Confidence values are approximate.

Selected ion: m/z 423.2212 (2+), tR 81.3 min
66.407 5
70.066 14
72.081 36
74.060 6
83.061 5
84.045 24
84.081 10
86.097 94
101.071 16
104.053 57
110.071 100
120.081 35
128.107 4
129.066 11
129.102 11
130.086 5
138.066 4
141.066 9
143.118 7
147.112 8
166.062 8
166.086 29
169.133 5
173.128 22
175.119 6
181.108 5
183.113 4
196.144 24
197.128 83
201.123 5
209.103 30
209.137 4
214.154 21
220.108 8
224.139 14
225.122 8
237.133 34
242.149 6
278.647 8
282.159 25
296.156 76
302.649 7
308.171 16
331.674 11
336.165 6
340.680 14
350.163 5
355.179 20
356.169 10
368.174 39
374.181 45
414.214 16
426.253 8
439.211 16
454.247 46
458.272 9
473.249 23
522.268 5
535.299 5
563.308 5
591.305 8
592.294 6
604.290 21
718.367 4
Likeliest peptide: QLMVHAF, 0.90
Modifications: none; Molecular formula: C39H60N10O9S; Bond coverage: 4 of 6; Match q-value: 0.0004; Observed mass: 844.428 Da; Order not shown by the fragments: Q1-L2, H5-A6
Marked peaks: 110.071 [immonium H] | 86.097 [immonium L/I] | 296.156 [b5-H2O 2+] | 104.053 [immonium M] | 454.247 [b4-H2O] | 374.181 [y3] | 368.174 [int MVH] | 72.081 [immonium V] | 120.081 [immonium F] | 237.133 [int VH] | 209.103 [int HA] | 166.086 [y1] | 84.045 [immonium Q-NH3] | 473.249 [y4] | 214.154 [a2] | 604.290 [y5] | 355.179 [b3-H2O] | 414.214 [precursor-H2O 2+] | 101.071 [a1] | 439.211 [int MVHA] | 308.171 [int VHA] | 224.139 [b2-H2O] | 340.680 [b6 2+] | 331.674 [b6-H2O 2+] | 356.169 [y3-H2O] | 591.305 [b5-H2O] | 225.122 [b2-NH3] | 302.649 [y5 2+] | 242.149 [b2] | 592.294 [b5-NH3] | 181.108 [int HA-CO] | 209.137 [int VH-CO]

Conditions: Species: Mus musculus. Recorded for this sample: material: whole brain; genotype: microglia-specific Grb2 knockout (Cx3cr1-Cre Grb2 fl/fl); health: hydrocephalus. Proteins were digested with trypsin. Fragmentation: HCD; instrument: Q Exactive Plus.